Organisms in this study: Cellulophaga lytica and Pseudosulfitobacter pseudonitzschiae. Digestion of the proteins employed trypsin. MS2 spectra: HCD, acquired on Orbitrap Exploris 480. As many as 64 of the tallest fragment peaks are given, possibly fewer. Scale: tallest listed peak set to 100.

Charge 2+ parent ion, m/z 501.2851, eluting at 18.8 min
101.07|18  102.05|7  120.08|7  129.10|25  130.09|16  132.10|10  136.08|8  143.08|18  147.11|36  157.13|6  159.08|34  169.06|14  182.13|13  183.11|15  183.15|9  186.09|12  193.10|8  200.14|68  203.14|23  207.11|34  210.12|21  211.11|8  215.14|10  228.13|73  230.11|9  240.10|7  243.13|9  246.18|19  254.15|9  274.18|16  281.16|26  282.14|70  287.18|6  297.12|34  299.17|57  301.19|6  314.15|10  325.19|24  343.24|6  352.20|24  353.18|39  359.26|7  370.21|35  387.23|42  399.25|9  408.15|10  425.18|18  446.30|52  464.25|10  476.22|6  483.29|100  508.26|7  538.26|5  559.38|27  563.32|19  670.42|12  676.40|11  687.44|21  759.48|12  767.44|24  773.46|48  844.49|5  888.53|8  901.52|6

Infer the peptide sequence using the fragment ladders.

Neutral precursor mass: 1000.556 Da, from m/z 501.2851 at charge 2+.

From the C-terminus, the y series, with water plus one proton (19.018) as its origin:
y1 147.11: +128.09 = K
y2 246.18: +99.07 = V
y3 359.26: +113.08 = L/I
y4 446.30: +87.04 = S
y5 559.38: +113.08 = L/I
y6 687.44: +128.06 = Q
Spacing between the final y ion and MH+: 314.12 = a gap that could be Q + W

What the steps support is <314.12>QLSLVK; they leave the rest open. Read L as L or I.

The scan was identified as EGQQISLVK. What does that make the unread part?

314.12 = EGQ (calculated 314.123)
Peptide mass: 1000.555 Da (calculated).

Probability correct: 99%
What each peak is: 147.11 = y1, 246.18 = y2, 359.26 = y3, 446.30 = y4, 559.38 = y5, 687.44 = y6, 129.10 = y1-18, 130.09 = y1-17, 215.14 = y4-17^2, 670.42 = y6-17, 399.25 = y7-18^2, 169.06 = b2-18, 297.12 = b3-18, 425.18 = b4-18, 538.26 = b5-18, 102.05 = a1, 159.08 = a2, 314.15 = internal-GQQ, 370.21 = internal-QQI, 101.07 = immonium Q